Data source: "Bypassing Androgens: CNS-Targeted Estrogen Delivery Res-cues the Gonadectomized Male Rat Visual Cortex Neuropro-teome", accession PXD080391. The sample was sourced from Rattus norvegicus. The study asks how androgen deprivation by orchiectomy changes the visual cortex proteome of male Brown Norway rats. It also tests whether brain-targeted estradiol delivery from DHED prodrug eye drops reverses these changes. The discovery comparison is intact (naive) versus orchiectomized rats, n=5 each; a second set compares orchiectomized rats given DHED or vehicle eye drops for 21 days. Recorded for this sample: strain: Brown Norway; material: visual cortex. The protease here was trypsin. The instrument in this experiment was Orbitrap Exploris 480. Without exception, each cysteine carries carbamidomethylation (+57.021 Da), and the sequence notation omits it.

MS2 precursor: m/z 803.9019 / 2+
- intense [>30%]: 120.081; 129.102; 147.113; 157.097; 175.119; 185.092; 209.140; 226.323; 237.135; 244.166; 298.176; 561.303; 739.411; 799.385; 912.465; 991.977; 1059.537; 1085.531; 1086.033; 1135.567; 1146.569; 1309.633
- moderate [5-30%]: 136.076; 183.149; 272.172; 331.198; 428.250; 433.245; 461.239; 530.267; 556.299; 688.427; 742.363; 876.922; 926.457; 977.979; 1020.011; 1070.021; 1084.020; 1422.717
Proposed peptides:
#1 SPIYSFIGGEHFPR, probability 0.99
Mods: none | Error: -2.9 ppm | Explained intensity: 46% | Backbone bonds with an ion: 10 of 13 | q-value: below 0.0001 | Precursor neutral mass: 1605.789 Da | Order not fixed by the main ion series: S1-P2, G9-E10, H11-F12
Marked peaks: y10 1146.569, y8 912.465, y7 799.385, y11 1309.633, b2 185.092, b3 298.176, a2 157.097, y9 1059.537, imm. F 120.081, y1 175.119, imm. Y 136.076, y2 272.172, y12 1422.717, y4 556.299, y6 742.363, b4 461.239, a4 433.245, y9++ 530.267